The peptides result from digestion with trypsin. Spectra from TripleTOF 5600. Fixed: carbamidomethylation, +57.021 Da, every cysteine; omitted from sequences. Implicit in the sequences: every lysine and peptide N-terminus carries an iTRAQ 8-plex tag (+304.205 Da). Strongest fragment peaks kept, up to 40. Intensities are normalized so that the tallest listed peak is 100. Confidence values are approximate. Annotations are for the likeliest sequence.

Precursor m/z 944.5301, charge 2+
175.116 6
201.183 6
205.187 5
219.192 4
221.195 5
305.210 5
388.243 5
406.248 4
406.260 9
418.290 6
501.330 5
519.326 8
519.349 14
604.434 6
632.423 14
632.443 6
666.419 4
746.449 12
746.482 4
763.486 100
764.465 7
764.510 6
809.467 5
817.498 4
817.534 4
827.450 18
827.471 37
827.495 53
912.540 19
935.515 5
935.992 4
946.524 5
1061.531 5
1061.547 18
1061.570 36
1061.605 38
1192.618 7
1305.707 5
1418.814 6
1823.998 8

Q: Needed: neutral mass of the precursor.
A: (m/z − 1.00728) × 2 = 1887.046 Da.

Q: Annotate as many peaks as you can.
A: 175.116 is y1; 827.471 is y7; 406.260 is b1; 519.349 is b2; 632.423 is b3; 746.482 is b4; 817.498 is b5; 1061.570 is b7; 1192.618 is y11-CH4SO; 1305.707 is y12-CH4SO; 501.330 is b2-H2O; 604.434 is a3; 935.515 is p-H2O(2+); 935.992 is p-NH3(2+); 305.210 is tag ion

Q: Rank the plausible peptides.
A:
* TLINAEDPPM[+15.9949]IVVR | firm, 99%

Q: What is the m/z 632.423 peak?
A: At m/z 632.423 the ion is b3, which denotes the first 3 residues (TLI), charge 1+.

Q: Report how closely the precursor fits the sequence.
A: Calculated m/z: 944.5294; error: +0.7 ppm.

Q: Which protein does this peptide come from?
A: IQ motif containing GTPase activating protein 1 (IQGAP1, A0ABI7Y4J9), residues 857 to 870.